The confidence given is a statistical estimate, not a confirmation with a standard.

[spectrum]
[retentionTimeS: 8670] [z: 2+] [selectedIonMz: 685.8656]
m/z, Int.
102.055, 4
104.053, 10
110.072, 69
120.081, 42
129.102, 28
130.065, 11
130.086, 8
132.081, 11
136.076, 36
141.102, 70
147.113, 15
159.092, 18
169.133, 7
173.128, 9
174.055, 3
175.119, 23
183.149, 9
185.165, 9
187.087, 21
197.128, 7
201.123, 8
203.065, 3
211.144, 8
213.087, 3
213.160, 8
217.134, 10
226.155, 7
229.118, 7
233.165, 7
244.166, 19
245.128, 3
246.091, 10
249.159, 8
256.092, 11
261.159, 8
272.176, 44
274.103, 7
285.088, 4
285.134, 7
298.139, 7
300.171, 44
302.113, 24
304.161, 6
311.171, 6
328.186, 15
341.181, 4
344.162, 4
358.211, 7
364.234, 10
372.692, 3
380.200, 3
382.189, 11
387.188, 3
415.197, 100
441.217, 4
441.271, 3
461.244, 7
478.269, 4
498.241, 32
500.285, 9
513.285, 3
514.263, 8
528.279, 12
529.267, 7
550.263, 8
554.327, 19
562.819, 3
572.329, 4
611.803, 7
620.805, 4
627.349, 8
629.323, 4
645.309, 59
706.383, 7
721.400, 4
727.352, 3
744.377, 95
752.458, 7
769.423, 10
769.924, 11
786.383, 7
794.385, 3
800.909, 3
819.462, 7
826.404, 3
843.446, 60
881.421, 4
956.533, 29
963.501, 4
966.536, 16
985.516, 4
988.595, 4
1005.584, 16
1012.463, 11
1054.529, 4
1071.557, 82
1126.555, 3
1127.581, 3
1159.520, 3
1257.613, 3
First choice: LWDLVVFGHER (confidence 0.99)
PTMs: none
Precursor error: +1.7 ppm
Backbone bonds with an ion: 10 of 10
Protein match: Chromosome transmission fidelity protein 18 homolog (CHTF18, Q8WVB6)
Species: Homo sapiens
Stretches of unproven order: none
Matched peaks: E immonium 102.06, H immonium 110.07, F immonium 120.08, W immonium 159.09, y1 175.12, internal LV-CO 185.17, internal DL-CO 201.12, internal LV 213.16, internal DL 229.12, a2 272.18, b2 300.17, internal WD 302.11, y2 304.16, internal DLV 328.19, y6(2+) 372.69, b3 415.20, y3 441.22, y4 498.24, a4 500.29, internal WDLV 514.26, b4 528.28, y10-NH3(2+) 620.81, b5 627.35, y10(2+) 629.32, y5 645.31, y6-NH3 727.35, y6 744.38, y7 843.45, y8 956.53, y9-NH3 1054.53, y9 1071.56

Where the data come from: Derived from Homo sapiens. Digestion enzyme: trypsin. Ions fragmented via HCD.